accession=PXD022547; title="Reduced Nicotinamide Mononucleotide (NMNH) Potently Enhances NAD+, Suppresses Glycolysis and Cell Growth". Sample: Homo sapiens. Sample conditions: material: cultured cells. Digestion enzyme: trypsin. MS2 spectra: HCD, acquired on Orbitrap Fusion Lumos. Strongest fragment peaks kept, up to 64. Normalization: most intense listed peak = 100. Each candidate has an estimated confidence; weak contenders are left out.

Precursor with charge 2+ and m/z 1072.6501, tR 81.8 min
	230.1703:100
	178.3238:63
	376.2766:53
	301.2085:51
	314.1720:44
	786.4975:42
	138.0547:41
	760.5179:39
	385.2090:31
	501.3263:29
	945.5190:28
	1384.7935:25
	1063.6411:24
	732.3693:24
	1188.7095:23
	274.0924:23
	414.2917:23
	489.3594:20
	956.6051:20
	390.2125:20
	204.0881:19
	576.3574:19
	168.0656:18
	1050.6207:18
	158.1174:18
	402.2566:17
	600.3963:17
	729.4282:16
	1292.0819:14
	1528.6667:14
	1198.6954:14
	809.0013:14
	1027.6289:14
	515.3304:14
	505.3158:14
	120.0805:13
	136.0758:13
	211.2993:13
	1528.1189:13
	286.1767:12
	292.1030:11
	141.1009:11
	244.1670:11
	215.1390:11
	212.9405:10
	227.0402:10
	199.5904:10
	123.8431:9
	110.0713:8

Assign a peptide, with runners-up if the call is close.
TLAEIAK(tmt)AELDGTILK(tmt)
Conf.: secure

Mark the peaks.
376.2766 (y(1)+), 489.3594 (y(2)+), 760.5179 (y(5)+), 1188.7095 (y(9)+), 809.0013 (y(11)++), 215.1390 (b(2)+), 286.1767 (b(3)+), 956.6051 (b(7)+), 1027.6289 (b(8)+), 1384.7935 (b(11)+), 505.3158 (b(8)-H2O++), 1063.6411 (prec-H2O++), 314.1720 (internal LAE), 385.2090 (internal AEIA), 230.1703 (whole tag)

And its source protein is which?
Paraspeckle component 1 (PSPC1, Q8WXF1), residues 128 to 143.

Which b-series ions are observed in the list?
b2, b3, b7, b8 and b11.

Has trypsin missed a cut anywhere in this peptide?
Cleavage did not occur after K7; the total is 1.

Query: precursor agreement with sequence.
Since the calculated m/z is 1072.6508, the error works out to -0.6 ppm.